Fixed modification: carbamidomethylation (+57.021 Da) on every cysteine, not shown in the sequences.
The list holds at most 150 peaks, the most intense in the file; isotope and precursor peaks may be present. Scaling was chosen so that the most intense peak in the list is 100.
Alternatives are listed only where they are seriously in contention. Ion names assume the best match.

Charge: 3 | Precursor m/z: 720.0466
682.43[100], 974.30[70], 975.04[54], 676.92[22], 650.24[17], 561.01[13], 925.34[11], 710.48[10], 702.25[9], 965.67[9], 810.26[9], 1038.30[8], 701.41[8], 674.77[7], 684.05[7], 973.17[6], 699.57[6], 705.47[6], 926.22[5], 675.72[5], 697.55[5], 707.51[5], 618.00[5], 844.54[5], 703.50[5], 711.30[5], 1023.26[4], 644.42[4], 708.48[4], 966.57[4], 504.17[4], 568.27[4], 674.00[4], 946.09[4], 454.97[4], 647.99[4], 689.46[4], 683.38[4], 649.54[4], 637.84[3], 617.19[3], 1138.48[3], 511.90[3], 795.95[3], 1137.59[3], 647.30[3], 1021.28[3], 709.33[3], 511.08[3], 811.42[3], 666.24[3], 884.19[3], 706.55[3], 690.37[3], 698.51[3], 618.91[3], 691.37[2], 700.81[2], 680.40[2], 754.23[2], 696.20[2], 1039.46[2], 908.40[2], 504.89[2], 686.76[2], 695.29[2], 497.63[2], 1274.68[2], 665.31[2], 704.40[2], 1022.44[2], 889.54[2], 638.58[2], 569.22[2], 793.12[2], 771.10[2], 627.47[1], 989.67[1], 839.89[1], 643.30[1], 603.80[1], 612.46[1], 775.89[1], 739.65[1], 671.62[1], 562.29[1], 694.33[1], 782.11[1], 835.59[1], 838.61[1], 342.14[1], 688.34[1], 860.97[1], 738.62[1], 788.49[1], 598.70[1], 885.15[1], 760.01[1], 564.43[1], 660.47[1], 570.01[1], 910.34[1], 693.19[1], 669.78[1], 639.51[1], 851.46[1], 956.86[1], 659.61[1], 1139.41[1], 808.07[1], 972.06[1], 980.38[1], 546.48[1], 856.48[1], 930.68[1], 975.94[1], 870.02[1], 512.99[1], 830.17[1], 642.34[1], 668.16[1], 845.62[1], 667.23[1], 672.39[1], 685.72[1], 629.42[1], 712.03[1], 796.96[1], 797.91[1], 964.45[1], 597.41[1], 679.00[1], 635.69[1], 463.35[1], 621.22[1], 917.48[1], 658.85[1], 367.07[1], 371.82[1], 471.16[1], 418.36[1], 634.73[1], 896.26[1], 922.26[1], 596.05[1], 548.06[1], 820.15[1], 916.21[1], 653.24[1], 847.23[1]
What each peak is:
| m/z | ion |
|---|---|
| 568.27 | y5 |
| 810.26 | y7 |
| 925.34 | y8 |
| 1038.30 | y9 |
| 1137.59 | y10 |
| 637.84 | y11(2+) |
| 844.54 | y14(2+) |
| 974.30 | y16(2+) |
| 650.24 | y16(3+) |
| 561.01 | b9(2+) |
| 617.19 | b10(2+) |
| 674.77 | b11(2+) |
| 795.95 | b13(2+) |
| 946.09 | b16(2+) |
| 965.67 | y16-H2O(2+) |
| 682.43 | y6 or y17(3+) |
| 569.22 | y5 M+1 |
| 811.42 | y7 M+1 |
| 926.22 | y8 M+1 |
| 1039.46 | y9 M+1 |
Proposed peptide: IPPYHYIHVLDQNSNVSR(+6.02)
Probability: 99%
Runners-up: none
Calculated monoisotopic mass: 2157.1063 Da
Backbone bonds with an ion: 9 of 17
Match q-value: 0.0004
Species: Mus musculus
Precursor neutral mass: 2157.118 Da
Order not shown by the fragments: I1-P2, P3-Y4, H5-I7, Q12-N13, S14-V16, S17-R18

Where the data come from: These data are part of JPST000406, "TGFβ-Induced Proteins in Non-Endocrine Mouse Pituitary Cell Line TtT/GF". The material is from Mus musculus. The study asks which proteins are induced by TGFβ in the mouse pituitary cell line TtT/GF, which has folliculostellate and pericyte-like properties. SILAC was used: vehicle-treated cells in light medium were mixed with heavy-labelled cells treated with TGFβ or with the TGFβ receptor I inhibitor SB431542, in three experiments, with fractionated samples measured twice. The sample: strain: TtT/GF; material: cultured cells; silac mix: vehicle (light) and SB431542 TGFβ receptor I inhibitor (heavy); fraction: fraction 16. Cleaved with trypsin. Mass spectrometer: LTQ Orbitrap. Fragment m/z values are accurate only to about 0.5.